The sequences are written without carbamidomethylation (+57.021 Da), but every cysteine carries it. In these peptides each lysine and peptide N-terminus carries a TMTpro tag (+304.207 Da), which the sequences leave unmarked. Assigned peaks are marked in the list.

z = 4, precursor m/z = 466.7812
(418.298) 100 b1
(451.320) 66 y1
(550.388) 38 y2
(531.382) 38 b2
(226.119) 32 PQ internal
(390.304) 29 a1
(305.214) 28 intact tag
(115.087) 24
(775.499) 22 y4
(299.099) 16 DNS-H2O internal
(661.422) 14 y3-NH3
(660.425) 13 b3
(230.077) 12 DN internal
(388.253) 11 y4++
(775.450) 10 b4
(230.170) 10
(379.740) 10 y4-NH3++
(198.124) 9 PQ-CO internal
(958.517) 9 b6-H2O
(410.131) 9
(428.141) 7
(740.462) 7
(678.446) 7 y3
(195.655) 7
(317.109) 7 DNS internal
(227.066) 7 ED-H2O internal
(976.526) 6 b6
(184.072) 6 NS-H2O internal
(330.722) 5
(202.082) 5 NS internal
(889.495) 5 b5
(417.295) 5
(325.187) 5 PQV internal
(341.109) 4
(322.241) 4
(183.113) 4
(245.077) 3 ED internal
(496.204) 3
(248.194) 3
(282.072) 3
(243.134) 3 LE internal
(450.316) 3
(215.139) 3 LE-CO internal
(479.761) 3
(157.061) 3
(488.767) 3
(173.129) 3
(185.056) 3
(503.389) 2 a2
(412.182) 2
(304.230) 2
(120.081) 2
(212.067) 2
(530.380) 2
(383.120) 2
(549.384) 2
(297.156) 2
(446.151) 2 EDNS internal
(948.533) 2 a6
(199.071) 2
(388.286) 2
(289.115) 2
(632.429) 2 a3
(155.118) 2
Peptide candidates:
1. ILEDNSIPQVK (near certain)
Theoretical neutral mass: 1863.0963 Da
Precursor error: -0.3 ppm
Observed mass: 1863.096 Da
Residues whose order the peaks leave open: none

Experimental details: Taxon: Homo sapiens. Proteins were subjected to digestion with trypsin. Which instrument and fragmentation? Orbitrap Exploris 480 and HCD.